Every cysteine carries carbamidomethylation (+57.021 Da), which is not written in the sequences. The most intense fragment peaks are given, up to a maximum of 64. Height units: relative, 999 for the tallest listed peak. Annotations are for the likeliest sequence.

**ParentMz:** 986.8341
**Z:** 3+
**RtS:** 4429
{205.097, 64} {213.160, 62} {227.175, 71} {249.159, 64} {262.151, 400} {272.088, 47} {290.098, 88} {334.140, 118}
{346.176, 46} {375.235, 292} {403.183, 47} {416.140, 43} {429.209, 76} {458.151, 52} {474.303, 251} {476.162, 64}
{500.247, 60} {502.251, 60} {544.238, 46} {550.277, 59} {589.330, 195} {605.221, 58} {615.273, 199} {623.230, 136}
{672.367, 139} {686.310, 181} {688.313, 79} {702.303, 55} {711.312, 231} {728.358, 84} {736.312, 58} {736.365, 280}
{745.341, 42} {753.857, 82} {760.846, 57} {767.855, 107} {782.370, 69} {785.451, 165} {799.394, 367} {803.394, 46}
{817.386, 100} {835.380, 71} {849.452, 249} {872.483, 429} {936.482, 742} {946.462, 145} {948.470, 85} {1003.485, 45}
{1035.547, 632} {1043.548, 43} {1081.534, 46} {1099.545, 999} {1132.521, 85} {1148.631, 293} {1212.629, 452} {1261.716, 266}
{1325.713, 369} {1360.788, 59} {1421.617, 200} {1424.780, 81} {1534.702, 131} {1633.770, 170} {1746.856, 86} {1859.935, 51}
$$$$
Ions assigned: 205.10 = FG internal | 213.16 = LV internal | 227.18 = LL internal | 262.15 = y2 | 272.09 = SSD-H2O internal | 290.10 = SSD internal | 334.14 = FGE internal | 375.24 = y3 | 403.18 = SSDL internal | 416.14 = NDAD internal | 429.21 = b4 | 474.30 = y4 | 500.25 = b5 | 502.25 = b10(2+) | 550.28 = y9(2+) | 589.33 = y5 | 615.27 = b6 | 672.37 = y6-CH4SO | 686.31 = b7 | 702.30 = b14-H2O(2+) | 711.31 = b14(2+) | 736.37 = y6 | 767.86 = b15(2+) | 782.37 = b8-NH3 | 785.45 = y7-CH4SO | 799.39 = b8 | 817.39 = b16(2+) | 849.45 = y7 | 872.48 = y8-CH4SO | 936.48 = y8 | 946.46 = b9 | 1003.49 = b10 | 1035.55 = y9-CH4SO | 1081.53 = y9-H2O | 1099.55 = y9 | 1132.52 = b11 | 1148.63 = y10-CH4SO | 1212.63 = y10 | 1261.72 = y11-CH4SO | 1325.71 = y11 | 1360.79 = y12-CH4SO | 1421.62 = b14 | 1424.78 = y12 | 1534.70 = b15 | 1633.77 = b16 | 1746.86 = b17 | 1859.94 = b18
Peptide call: AKNDADAIFGESSDLVLLYSLM(+15.99)DVLSR
Assignment confidence: 99%
Chemical formula: C129H208N32O45S; Precursor mass error: +3.8 ppm; Explained intensity: 89%; Bond coverage: 20 of 26; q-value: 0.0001; Precursor neutral mass: 2957.480 Da; Order taken from the database: A1-D4, S12-D14, S26-R27

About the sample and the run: The sample: organism: SEM1b microbial consortium (Ruminiclostridium thermocellum, Coprothermobacter proteolyticus, Methanothermobacter thermautotrophicus and others); material: cells from culture; medium: spruce cellulose medium; time: 23 h. The enzyme used for digestion was trypsin. MS2 spectra: HCD, acquired on Q Exactive.